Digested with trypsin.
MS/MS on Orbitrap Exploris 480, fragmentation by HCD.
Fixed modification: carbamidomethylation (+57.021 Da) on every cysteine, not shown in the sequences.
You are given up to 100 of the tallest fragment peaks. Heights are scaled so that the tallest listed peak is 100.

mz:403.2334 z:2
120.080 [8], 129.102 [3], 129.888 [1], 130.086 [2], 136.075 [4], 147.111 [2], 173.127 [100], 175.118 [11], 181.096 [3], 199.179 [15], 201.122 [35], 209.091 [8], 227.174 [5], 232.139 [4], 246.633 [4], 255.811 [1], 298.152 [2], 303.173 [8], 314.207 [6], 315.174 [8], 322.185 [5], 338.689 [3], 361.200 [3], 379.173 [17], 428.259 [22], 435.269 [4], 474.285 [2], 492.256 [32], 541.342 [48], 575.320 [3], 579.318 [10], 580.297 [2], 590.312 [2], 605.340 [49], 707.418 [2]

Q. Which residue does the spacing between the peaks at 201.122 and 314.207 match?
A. Observed 113.085, residue mass 113.084, matched to leucine or isoleucine (L/I).

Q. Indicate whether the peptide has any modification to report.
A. Yes, namely oxidation on M5.

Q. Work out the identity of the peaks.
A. a2+ at 173.127 | y5+ at 605.340 | y5-CH4SO+ at 541.342 | b2+ at 201.122 | y4+ at 492.256 | y4-CH4SO+ at 428.259 | y3+ at 379.173 | int(LL-CO) at 199.179 | y1+ at 175.118 | y3-CH4SO+ at 315.174 | y5++ at 303.173 | b3+ at 314.207 | int(LL) at 227.174 | y2+ at 232.139 | y4++ at 246.633

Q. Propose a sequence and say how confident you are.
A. SLLIM[Oxidation]GR, very strong

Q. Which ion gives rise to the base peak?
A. For m/z 173.127, the assignment is a2+: the first 2 residues (SL), charge 1+, minus CO.

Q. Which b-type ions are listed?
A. b2 and b3.

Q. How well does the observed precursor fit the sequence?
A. Since the calculated m/z is 403.2337, the error works out to -0.6 ppm.